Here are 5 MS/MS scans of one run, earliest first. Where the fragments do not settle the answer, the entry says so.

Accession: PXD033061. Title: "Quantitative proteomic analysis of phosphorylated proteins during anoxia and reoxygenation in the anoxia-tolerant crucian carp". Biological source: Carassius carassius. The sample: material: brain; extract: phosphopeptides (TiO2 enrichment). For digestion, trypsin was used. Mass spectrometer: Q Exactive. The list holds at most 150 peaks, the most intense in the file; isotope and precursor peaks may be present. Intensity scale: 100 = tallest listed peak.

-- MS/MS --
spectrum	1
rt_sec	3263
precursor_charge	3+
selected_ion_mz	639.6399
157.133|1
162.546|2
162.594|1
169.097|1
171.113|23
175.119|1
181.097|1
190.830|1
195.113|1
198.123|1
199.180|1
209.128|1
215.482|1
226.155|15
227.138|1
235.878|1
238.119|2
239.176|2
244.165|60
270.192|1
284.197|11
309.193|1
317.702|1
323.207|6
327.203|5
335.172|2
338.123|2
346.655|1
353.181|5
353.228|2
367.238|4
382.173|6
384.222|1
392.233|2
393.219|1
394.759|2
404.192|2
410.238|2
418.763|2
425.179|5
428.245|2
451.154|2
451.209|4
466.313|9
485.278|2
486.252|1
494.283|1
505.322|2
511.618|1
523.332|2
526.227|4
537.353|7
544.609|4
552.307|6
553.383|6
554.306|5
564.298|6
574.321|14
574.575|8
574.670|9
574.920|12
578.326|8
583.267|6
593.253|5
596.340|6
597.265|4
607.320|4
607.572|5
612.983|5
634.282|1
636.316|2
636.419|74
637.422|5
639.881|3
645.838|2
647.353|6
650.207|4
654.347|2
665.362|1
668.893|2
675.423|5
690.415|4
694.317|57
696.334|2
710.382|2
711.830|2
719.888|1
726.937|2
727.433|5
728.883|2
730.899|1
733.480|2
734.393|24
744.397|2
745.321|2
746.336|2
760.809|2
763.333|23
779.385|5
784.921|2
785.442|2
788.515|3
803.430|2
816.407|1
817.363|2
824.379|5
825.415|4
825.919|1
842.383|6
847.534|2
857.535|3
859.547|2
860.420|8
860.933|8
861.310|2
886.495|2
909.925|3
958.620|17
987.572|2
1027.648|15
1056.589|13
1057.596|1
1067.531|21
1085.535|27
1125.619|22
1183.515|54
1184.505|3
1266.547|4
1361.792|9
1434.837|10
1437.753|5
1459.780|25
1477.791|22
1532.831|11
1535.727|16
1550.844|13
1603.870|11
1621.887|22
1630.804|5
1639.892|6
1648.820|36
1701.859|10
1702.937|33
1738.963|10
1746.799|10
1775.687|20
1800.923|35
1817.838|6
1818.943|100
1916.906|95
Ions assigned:
244.165 y2 +PK
425.179 y3 +T(+79.97)
526.227 y4 +T
597.265 y5 +A
694.317 y6 +P
861.310 y7 +S(+79.97)
1183.515 y10 +PPK
817.363 y13^2 +IRT(+79.97)
1746.799 y14 +I
1817.838 y15 +A
171.113 b2 +VA
284.197 b3 +I
553.383 b5 +IR
734.393 b6 +T(+79.97)
1056.589 b9 +PPK
226.155 y2-18
227.138 y2-17
327.203 y3-98
428.245 y4-98
596.340 y6-98
763.333 y7-98
382.173 y7-98^2
1085.535 y10-98
1266.547 y11-98
711.830 y12-98^2
1535.727 y13-98
1648.820 y14-98
636.419 b6-98
367.238 b7-98^2
958.620 b9-98
1125.619 b10-98
647.353 b12-98^2
1916.906 precursor
169.097 internal PA
195.113 internal PP
270.192 internal IR
323.207 internal PPK
338.123 internal RT(+79.97)
451.209 internal IRT(+79.97)
637.422 b6-98 isotope
1057.596 b9 isotope
Candidates:
1) VAIIRT(+79.97)PPKS(+79.97)PATT(+79.97)PK | almost certain
Monoisotopic mass: 1915.8975 Da
Bonds covered: 11 of 15
Neutral mass: 1915.898 Da

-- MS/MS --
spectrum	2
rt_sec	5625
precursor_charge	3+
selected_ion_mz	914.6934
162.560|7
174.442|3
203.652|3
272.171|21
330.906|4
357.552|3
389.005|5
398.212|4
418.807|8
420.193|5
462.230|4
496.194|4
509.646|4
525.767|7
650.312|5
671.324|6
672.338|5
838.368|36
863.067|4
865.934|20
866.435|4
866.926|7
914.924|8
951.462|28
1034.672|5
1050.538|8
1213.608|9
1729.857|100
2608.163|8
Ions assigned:
272.171 y2 +PR
496.194 y4 +GS(+79.97)
838.368 b8
951.462 b9 +I
1050.538 b10 +V
525.767 b10^2
1213.608 b11 +Y
671.324 b12^2 +Q
398.212 y4-98
Candidates:
1) ARTDHGAEIVYQS(+79.97)PDIS(+79.97)MDGS(+79.97)PR | more likely than not
Neutral mass: 2741.058 Da

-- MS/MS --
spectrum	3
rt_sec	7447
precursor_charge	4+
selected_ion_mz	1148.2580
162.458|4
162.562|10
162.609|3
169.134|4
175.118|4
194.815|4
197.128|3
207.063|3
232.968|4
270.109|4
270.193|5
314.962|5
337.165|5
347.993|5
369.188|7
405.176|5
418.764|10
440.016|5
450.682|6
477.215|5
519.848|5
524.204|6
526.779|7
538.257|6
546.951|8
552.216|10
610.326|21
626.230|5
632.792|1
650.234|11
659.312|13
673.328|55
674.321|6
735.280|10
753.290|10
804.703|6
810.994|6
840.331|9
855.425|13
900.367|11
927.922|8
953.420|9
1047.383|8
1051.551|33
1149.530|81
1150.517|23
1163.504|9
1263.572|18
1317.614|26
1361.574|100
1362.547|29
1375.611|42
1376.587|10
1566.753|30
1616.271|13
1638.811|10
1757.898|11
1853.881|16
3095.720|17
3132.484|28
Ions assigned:
175.118 y1 +R
673.328 y6
337.165 y6^2
840.331 y7 +S(+79.97)
953.420 y8 +L
477.215 y8^2
1317.614 y12
659.312 y12^2
927.922 y17^2
270.193 b2 +RL
552.216 b4 +S(+79.97)D
753.290 b6 +SN
900.367 b7 +F
450.682 b7^2
1047.383 b8 +M(+15.99)
524.204 b8^2
1361.574 b11 +SNL
855.425 y8-98
1051.551 y10-98
610.326 y12-98^2
735.280 b6-18
1150.517 b10-98
1263.572 b11-98
169.134 internal PV-28
197.128 internal PV
270.109 internal PN(+0.98)G
369.188 internal RPD
538.257 internal PPQQS
Candidates:
1) RLS(+79.97)DSNFM(+15.99)SNLPN(+0.98)GYMSDLQRPDPPQQSPAPVLS(+79.97)PGSQER | about even
2) RLS(+79.97)DSNFM(+15.99)SNLPNGYMSDLQRPDPPQ(+0.98)QSPAPVLS(+79.97)PGSQER | less likely
3) RLS(+79.97)DSNFM(+15.99)SNLPNGYMSDLQRPDPPQQ(+0.98)SPAPVLS(+79.97)PGSQER | less likely
Neutral mass: 4589.003 Da

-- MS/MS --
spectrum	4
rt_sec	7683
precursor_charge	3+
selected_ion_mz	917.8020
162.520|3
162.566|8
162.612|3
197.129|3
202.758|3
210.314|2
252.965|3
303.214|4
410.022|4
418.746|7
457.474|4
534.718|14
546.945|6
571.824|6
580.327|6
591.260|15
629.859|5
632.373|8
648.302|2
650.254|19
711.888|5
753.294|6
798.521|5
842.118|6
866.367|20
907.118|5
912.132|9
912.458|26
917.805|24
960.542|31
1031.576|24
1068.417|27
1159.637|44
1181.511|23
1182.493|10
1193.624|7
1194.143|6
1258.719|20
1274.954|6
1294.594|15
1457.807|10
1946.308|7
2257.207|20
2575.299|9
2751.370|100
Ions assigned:
303.214 y2 +KR
632.373 y5 +TVE
960.542 y8 +SQI
1031.576 y9 +A
1159.637 y10 +Q
580.327 y10^2
1258.719 y11 +V
629.859 y11^2
1457.807 y13 +AQ
2257.207 y20
1193.624 y21^2 +Q(+0.98)
753.294 b6
866.367 b7 +I
1068.417 b9 +SD
534.718 b9^2
1181.511 b10 +L
591.260 b10^2
1294.594 b11 +L
571.824 y10-17^2
912.132 precursor-17^3
917.805 precursor^3
912.458 precursor-17^3 isotope
Candidates:
1) NNHQ(+0.98)EEISDLLAQVQASQITVEKR | less likely
2) N(+0.98)NHQEEISDLLAQVQASQITVEKR | less likely
3) NN(+0.98)HQEEISDLLAQVQASQITVEKR | less likely
Neutral mass: 2750.384 Da

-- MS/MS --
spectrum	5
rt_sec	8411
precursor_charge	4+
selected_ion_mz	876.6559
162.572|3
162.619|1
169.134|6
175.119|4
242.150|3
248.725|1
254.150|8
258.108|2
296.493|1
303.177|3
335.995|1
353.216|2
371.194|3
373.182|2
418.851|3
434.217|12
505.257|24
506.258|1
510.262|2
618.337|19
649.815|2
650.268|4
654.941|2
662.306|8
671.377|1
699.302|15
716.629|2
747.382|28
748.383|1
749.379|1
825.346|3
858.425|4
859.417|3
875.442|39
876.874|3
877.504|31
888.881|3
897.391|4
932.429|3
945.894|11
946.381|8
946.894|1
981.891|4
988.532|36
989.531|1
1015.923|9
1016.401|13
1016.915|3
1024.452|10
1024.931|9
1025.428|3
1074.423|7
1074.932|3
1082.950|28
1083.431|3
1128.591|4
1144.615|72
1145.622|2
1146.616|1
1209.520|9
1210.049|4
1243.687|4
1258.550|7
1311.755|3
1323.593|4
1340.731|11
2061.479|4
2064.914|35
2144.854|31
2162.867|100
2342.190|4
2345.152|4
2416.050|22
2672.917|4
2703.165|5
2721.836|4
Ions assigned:
175.119 y1 +R
303.177 y2 +Q
434.217 y3 +M
505.257 y4 +A
618.337 y5 +L
747.382 y6 +E
988.532 y8 +LQ
1144.615 y10 +GV
1243.687 y11 +V
1340.731 y12 +P
373.182 b3 +DTR
699.302 b6 +PND
945.894 b17^2
1024.931 b19^2 +AS
2162.867 b20 +N
2416.050 b23 +PVG
858.425 y7-17
1323.593 b12-98
662.306 b12-98^2
932.429 b18-98^2
1015.923 b19-18^2
1016.401 b19-17^2
2064.914 b20-98
2144.854 b20-18
242.150 internal LQ
254.150 internal PVG
258.108 internal QE
353.216 internal PVGV
371.194 internal LQE
506.258 y4 isotope
748.383 y6 isotope
989.531 y8 isotope
1025.428 b19^2 isotope
1145.622 y10 isotope
1146.616 y10 2nd isotope
Candidates:
1) DTRPNDQRDGVS(+79.97)PEAGDASNPVGVLQELAMQR with an M+1 precursor | almost certain
Monoisotopic mass: 3501.5944 Da
Bonds covered: 15 of 31
Neutral mass: 3502.594 Da (M+1 peak)